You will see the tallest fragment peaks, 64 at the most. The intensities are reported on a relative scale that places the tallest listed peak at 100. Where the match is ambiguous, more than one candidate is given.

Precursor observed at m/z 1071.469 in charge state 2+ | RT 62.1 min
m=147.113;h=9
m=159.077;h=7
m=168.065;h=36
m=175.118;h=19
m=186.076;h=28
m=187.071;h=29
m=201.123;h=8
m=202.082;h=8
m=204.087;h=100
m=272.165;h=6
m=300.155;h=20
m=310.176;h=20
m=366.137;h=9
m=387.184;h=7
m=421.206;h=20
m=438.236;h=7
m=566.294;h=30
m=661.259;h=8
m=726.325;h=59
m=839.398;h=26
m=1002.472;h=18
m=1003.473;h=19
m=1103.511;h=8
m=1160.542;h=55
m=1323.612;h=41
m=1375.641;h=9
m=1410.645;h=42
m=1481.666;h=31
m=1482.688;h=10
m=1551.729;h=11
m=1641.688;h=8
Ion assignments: 147.113 [y1]; 159.077 [a2]; 187.071 [b2]; 201.123 [internal LS]; 202.082 [internal SN]; 272.165 [a3]; 300.155 [b3]; 310.176 [y2]; 387.184 [b4]; 421.206 [y3-NH3]; 438.236 [y3]; 566.294 [y5]; 661.259 [b6]; 726.325 [y6]; 839.398 [y7]; 1002.472 [y8]; 1003.473 [y8 isotope]; 1103.511 [y9]; 1160.542 [y10]; 1323.612 [y11]; 1410.645 [y12]; 1481.666 [y13]; 1641.688 [y14]
Match: DALSNC[+57.0215]ASYGTYIC[+57.0215]GAQYK
ID confidence: high
Lower-ranked matches: n/a
PTMs: carbamidomethylation on C6 and carbamidomethylation on C14 | Molecular formula: C91H136N24O32S2 | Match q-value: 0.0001 | Organism: Dreissena polymorpha

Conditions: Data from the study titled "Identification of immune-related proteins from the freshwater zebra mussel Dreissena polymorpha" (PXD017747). This one is from Dreissena polymorpha. Peptides were produced with trypsin as the protease. The instrument used was Q Exactive HF.